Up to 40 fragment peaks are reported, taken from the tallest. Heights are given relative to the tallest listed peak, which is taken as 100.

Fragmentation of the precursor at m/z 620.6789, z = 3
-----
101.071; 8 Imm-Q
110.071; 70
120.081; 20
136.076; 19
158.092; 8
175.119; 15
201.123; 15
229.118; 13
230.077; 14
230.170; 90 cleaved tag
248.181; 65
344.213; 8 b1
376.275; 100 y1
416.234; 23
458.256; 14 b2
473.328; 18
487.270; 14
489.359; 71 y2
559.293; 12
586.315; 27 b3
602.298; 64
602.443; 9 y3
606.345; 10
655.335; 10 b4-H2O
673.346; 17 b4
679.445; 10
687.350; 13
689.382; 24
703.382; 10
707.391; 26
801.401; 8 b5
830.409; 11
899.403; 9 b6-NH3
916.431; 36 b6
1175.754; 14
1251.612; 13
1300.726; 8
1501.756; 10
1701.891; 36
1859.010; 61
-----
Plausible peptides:
1) [TMT6plex]-NNQSQDLDNLIK[TMT6plex] - 99%
PTMs: a TMT 6/10/11-plex tag on the N-terminus and a TMT 6/10/11-plex tag on K12 | Monoisotopic mass: 1859.0154 Da | Source protein: Sciellin (SCEL, O95171) | Protein positions: 521-532 | Organism: Homo sapiens | Observed mass: 1859.015 Da

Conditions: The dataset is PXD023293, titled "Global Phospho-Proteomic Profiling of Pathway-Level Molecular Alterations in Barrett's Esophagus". Material from Homo sapiens was analysed. Recorded for this sample: material: esophageal biopsy; multiplexed: Barrett's esophagus, paired adjacent normal and non-Barrett's control biopsies. Proteolytic enzyme: trypsin. Recorded on Q Exactive HF-X. Charge deconvolution was applied to those fragments whose charge was readable.